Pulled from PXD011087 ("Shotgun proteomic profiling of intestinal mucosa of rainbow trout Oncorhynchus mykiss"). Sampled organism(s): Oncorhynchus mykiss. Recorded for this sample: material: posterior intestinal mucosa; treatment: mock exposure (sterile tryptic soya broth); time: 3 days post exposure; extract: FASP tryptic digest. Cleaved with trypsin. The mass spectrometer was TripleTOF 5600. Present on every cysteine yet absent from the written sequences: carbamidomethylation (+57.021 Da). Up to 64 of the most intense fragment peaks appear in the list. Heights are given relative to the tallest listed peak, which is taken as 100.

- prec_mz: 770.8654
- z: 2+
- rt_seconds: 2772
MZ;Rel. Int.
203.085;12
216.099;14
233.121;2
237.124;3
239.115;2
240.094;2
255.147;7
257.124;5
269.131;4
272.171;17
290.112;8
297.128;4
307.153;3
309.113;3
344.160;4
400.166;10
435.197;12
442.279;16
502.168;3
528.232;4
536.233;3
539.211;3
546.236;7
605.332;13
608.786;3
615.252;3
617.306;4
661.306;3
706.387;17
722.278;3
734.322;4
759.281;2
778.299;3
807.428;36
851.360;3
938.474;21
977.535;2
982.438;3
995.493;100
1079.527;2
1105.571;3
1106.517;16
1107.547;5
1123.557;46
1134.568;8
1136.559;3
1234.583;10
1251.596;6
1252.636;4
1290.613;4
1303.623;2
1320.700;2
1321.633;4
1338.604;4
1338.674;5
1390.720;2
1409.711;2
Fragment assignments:
| m/z | ion |
|---|---|
| 995.493 | y9+ |
| 1123.557 | y10+ |
| 807.428 | y7+ |
| 938.474 | y8+ |
| 272.171 | y2+ |
| 706.387 | y6+ |
| 442.279 | y4+ |
| 1106.517 | y10-NH3+ |
| 216.099 | int. SQ |
| 605.332 | y5+ |
| 203.085 | b2+ |
| 1234.583 | y11-NH3+ |
| 400.166 | b4-H2O+ |
| 290.112 | b3+ |
| 255.147 | y2-NH3+ |
| 546.236 | b5+ |
| 1251.596 | y11+ |
| 257.124 | int. QQ |
| 528.232 | b5-H2O+ |
| 617.306 | y11-H2O++ |
| 1321.633 | y12-NH3+ |
| 661.306 | y12-NH3++ |
| 1409.711 | y13+ |
Peptide: MASQQGMTTYGLPR (very high, 99%)
Mods: none | Chemical formula: C64H105N19O21S2 | Theoretical neutral mass: 1539.7174 Da | Share of listed intensity explained: 77% | Bond coverage: 11 of 13 | Observed mass: 1539.716 Da | Order not shown by the fragments: G11-L12, P13-R14